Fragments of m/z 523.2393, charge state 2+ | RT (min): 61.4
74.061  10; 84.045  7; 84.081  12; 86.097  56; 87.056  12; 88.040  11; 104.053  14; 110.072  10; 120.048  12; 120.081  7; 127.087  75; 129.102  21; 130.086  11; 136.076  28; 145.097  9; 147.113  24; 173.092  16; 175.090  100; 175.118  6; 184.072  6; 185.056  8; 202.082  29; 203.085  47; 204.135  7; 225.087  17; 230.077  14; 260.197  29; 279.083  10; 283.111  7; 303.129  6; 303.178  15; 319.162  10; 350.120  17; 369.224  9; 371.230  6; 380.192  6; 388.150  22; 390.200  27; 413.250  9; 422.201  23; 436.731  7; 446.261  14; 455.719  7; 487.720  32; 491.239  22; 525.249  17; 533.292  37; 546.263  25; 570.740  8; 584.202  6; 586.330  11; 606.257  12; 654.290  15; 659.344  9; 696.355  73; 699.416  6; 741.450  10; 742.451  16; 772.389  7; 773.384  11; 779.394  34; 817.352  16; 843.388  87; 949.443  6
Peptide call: AMM(ox)YSGELK, very high, 99%
Mods: oxidation on M3
Theoretical neutral mass: 1044.4620 Da
Precursor mass error: +2.0 ppm
Intensity explained: 59%
Bonds covered: 7 of 8
Protein's organism: Homo sapiens
Neutral mass: 1044.464 Da
Fragment assignments:
mz,ion
84.045,imm E-H2O
84.081,imm K-NH3
86.097,imm L/I
104.053,imm M
129.102,y1-H2O
130.086,y1-NH3
136.076,imm Y
147.113,y1
175.090,a2
203.085,b2
260.197,y2
279.083,internal MM(ox)
350.120,b3
371.230,y3-H2O
390.200,y7-CH4SO++
422.201,y7++
446.261,y4
455.719,y8-CH4SO++
487.720,y8++
491.239,precursor-CH4SO++
533.292,y5
696.355,y6
779.394,y7-CH4SO
843.388,y7

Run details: The biological source of the sample is Homo sapiens. Conditions of this sample: material: glioblastoma cell line cells. The data were collected using HCD fragmentation.